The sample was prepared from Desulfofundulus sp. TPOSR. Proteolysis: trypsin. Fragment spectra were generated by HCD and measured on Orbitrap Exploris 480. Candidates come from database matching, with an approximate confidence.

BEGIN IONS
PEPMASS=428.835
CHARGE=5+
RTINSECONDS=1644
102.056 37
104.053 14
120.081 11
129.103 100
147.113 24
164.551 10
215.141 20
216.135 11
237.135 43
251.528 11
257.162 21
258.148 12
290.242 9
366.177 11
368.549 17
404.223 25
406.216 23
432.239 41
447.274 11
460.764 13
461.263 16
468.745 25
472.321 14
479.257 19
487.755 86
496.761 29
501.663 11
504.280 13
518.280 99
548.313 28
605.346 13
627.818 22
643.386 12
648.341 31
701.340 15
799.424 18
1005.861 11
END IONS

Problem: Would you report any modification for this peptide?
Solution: No, none to report.

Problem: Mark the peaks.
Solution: 147.11 y1 +K; 406.22 y3 +MQ; 648.34 y5 +EL; 432.24 y7++ +SK; 496.76 y8++ +E; 237.14 b2 +VH; 366.18 b3 +E; 404.22 b7++; 460.76 b8++ +L; 518.28 b9++ +D; 129.10 y1-H2O; 257.16 y2-H2O; 258.15 y2-NH3; 487.76 y8-H2O++; 216.14 internal SK; 102.06 immonium E; 104.05 immonium M

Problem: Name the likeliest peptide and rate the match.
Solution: VHELAKELDIESKELMQK
Chance of being right: 0.99

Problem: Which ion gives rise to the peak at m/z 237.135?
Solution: Peak at m/z 237.135, assigned b2: the first 2 residues (VH), charge 1+.

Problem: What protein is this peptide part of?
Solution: Translation initiation factor IF-2 (infB, A0A1M6B4N7, Desulfofundulus thermosubterraneus), residues 6 to 23.

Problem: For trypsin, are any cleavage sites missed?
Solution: The chain stayed uncut after K6 and K13, which makes 2.

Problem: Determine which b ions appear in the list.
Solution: b2, b3, b7, b8 and b9.